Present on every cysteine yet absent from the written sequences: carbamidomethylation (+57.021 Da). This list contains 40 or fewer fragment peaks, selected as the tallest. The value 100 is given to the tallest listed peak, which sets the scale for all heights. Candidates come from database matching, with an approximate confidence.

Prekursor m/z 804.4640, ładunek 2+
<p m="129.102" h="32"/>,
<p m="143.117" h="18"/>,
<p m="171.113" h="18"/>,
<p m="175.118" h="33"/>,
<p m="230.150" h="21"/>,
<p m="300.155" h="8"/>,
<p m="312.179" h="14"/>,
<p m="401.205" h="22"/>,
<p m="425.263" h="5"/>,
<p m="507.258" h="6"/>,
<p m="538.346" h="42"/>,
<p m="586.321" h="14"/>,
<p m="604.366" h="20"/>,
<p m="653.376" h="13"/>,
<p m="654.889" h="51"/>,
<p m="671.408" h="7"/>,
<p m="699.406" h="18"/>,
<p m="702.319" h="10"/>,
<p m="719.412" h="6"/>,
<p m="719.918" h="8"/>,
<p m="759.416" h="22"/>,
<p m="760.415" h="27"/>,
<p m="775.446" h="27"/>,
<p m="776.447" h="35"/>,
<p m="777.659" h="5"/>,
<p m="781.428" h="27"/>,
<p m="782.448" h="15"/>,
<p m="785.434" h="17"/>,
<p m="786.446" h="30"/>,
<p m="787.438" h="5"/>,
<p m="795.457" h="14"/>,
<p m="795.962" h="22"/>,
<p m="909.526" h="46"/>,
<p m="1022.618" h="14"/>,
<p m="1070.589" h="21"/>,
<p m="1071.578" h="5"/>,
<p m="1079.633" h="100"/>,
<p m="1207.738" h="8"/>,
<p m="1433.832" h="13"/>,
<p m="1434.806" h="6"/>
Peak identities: y1 +R at 175.118, y2 +H at 312.179, y3 +I at 425.263, y4 +L at 538.346, y5 +D at 653.376, y6 +Q at 781.428, y7 +K at 909.526, y8 +I at 1022.618, y9 +G at 1079.633, y10 +K at 1207.738, y10²⁺ at 604.366, y11²⁺ +T at 654.889, y12²⁺ +E at 719.412, b2 +GL at 171.113, b3 +E at 300.155, b4 +T at 401.205, b6 +KG at 586.321, b7 +I at 699.406, b10 +KQD at 1070.589, b13 +LIH at 1433.832, a2 at 143.117, a7 at 671.408, p-H2O²⁺ at 795.457, p-NH3²⁺ at 795.962, internal TK at 230.150, y12²⁺ iso1 at 719.918
Putative peptide: GLETKGIKQDLIHR
Estimated probability: 0.99
Error: -1.3 ppm | Bonds covered: 12 of 13 | Taxon: Homo sapiens | Precursor neutral mass: 1606.913 Da

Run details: Sample species: Homo sapiens. The digestion used trypsin. The spectra were recorded with HCD fragmentation.